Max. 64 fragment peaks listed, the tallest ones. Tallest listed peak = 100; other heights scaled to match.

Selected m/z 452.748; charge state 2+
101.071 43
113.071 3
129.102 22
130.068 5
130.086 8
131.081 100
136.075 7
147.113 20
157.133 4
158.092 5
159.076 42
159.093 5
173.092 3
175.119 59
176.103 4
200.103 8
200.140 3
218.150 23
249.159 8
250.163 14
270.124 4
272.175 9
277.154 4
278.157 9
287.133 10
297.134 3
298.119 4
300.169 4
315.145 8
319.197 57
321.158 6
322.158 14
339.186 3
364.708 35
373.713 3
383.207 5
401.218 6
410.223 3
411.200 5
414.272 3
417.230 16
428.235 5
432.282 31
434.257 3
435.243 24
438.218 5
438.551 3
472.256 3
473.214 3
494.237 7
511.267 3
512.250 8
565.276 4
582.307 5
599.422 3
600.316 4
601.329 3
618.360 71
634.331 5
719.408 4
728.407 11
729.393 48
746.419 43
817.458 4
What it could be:
1. SAQWITAK (prob. 99%)
PTMs: none | Bond coverage: 7 of 7 | Protein's organism: Akkermansia muciniphila | Precursor neutral mass: 903.481 Da | Order not fixed by the main ion series: none
Fragment ions:
y1 147.113
y2 218.150
y3 319.197
y4 432.282
y5 618.360
y6 746.419
y6^2 373.713
y7 817.458
b2 159.076
b3 287.133
b4 473.214
y1-H2O 129.102
y1-NH3 130.086
y2-H2O 200.140
y4-H2O 414.272
y5-NH3 601.329
y6-H2O 728.407
y6-NH3 729.393
y6-H2O^2 364.708
a2 131.081
internal-TA 173.092
internal-AQ 200.103
internal-WI-CO 272.175
internal-WI 300.169
internal-QW 315.145
internal-WIT-H2O 383.207
internal-WIT 401.218
internal-WITA 472.256
imm Q 101.071
imm W 159.093

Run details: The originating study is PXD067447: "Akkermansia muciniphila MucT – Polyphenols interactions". The sample under study is from Akkermansia muciniphila ATCC BAA-835. The sample: strain: MucT (ATCC BAA-835); material: cells; medium: basal medium; treatment: vehicle control; time: 21 h. Proteins were proteolysed with trypsin. MS2 spectra: HCD, acquired on Orbitrap Exploris 480.